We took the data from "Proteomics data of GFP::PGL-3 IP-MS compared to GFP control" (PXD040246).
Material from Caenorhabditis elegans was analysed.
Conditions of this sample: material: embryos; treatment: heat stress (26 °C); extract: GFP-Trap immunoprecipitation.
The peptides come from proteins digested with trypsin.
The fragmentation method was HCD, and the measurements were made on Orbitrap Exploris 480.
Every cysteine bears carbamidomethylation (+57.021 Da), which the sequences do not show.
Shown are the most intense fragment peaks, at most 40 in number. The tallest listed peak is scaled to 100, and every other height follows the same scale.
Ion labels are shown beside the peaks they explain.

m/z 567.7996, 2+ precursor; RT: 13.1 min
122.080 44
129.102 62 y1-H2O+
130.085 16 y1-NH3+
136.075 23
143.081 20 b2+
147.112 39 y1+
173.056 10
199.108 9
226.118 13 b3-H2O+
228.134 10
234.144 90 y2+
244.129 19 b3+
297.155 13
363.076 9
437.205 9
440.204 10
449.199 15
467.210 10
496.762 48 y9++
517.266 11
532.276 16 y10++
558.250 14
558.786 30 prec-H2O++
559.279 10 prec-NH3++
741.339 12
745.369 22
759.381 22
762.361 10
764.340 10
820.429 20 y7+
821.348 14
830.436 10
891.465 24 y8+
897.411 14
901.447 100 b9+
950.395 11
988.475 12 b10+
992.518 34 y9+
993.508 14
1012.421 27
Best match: AATAARPFDSK - very strong
Modifications: none
Formula: C49H79N15O16
Error: +1.5 ppm
Explained intensity: 61%
Backbone bonds with an ion: 6 of 10
Taxon: Caenorhabditis elegans